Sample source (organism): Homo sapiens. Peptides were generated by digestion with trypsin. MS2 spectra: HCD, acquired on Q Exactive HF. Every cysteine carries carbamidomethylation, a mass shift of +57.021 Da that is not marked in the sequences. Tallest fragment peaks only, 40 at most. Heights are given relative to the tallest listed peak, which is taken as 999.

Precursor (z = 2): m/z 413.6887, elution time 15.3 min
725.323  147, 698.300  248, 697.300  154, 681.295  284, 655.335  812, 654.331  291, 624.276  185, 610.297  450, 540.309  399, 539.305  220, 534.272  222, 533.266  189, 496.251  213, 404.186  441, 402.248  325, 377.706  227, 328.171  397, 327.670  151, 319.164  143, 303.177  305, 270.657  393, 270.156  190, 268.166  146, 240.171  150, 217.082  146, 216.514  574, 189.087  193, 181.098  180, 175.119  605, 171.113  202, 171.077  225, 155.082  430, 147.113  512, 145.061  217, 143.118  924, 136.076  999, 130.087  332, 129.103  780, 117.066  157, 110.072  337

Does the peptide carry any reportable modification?
No reportable modification.

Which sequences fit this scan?
#1 TDNGTYR	0.98

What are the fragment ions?
* 175.119 = y(1)
* 496.251 = y(4)
* 610.297 = y(5)
* 725.323 = y(6)
* 217.082 = b(2)
* 189.087 = a(2)
* 136.076 = imm. Y

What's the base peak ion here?
It is imm. Y at m/z 136.076: the immonium ion of tyrosine.

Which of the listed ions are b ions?
b2.